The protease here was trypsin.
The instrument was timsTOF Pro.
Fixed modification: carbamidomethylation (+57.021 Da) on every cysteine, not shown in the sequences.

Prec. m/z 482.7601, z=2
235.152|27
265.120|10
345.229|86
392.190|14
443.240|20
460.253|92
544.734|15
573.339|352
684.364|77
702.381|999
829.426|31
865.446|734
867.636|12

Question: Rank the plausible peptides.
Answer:
  VYELDGLR 99%

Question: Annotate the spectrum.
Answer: {"y3": 345.229, "y4": 460.253, "y5": 573.339, "y6": 702.381, "y7": 865.446}

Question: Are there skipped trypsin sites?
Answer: No, none.